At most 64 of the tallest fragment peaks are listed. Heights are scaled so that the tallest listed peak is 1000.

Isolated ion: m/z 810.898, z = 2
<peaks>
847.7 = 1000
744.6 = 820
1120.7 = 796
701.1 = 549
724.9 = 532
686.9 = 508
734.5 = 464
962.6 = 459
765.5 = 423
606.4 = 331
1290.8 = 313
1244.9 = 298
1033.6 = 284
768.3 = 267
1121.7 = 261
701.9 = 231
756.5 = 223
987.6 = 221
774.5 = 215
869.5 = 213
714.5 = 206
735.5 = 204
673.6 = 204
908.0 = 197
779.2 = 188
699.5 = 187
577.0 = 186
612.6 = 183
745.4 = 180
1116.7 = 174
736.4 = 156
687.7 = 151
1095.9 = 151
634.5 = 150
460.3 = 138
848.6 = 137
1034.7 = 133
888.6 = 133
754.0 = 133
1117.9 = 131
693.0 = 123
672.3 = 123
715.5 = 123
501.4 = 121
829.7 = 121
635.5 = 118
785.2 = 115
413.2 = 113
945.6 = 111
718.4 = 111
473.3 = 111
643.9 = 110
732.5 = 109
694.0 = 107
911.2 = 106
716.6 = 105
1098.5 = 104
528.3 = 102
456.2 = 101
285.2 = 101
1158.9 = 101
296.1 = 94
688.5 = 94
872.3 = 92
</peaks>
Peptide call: MAQGLSADIKTKQDD
Reliability: high
PTMs: none
Chemical formula: C66H113N19O26S
Explained intensity: 56%
Taxon: Haloferax volcanii
Measured neutral mass: 1619.781 Da
Residues whose order the peaks leave open: M1-Q3, G4-L5
Peak identities: b5 at 501.4, y5 at 606.4, b13²⁺ at 686.9, y13-H2O²⁺ at 701.1, y6 at 734.5, y6 13C at 735.5, b14²⁺ at 744.6, b8-H2O at 756.5, b8 at 774.5, y7 at 847.7, y7 13C at 848.6, b9-H2O at 869.5, y8-NH3 at 945.6, y8 at 962.6, a10 at 987.6, y9 at 1033.6, y9 13C at 1034.7, b11 at 1116.7, b11 13C at 1117.9, y10 at 1120.7, y10 13C at 1121.7, b12 at 1244.9, y12 at 1290.8

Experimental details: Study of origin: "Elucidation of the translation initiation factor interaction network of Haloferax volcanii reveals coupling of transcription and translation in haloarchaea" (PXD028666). The material is from Haloferax volcanii. Recorded for this sample: material: cytoplasmic extract, nickel affinity eluate; extract: His6-tag co-affinity isolation, tryptic digest. Cleavage enzyme: trypsin. For these measurements the instrument was LTQ Orbitrap Velos and fragmentation was done by CID. Fragment m/z values are accurate only to about 0.5.